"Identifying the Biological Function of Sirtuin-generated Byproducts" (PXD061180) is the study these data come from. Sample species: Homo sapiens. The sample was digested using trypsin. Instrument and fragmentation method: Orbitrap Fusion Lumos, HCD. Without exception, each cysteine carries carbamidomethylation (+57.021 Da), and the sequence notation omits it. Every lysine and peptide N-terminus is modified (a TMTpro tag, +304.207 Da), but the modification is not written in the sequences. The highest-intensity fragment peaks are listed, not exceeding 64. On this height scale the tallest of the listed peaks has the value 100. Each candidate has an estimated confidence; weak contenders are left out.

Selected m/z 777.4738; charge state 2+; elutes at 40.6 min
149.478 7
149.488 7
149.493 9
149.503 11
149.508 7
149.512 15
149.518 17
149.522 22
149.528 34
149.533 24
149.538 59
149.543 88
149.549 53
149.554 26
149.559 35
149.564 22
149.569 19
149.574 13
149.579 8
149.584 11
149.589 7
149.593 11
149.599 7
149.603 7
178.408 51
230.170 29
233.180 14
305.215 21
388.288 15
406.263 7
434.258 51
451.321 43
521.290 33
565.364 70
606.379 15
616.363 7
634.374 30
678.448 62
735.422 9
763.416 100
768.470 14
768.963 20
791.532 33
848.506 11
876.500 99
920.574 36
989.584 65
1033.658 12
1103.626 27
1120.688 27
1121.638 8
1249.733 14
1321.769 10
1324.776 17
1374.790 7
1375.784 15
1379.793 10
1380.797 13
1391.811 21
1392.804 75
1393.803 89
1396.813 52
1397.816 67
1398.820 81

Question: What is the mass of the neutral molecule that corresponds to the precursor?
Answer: Result 1552.933 Da; calc: (m/z − 1.00728) × 2.

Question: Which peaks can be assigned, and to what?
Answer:
mz,ion
451.321,y1
565.364,y2
678.448,y3
791.532,y4
920.574,y5
1033.658,y6
1120.688,y7
434.258,b1
521.290,b2
634.374,b3
763.416,b4
876.500,b5
989.584,b6
1103.626,b7
616.363,b3-H2O
406.263,a1
606.379,a3
735.422,a4
848.506,a5
768.470,precursor-H2O++
768.963,precursor-NH3++
305.215,cleaved tag

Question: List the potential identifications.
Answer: ESIEIINK 0.99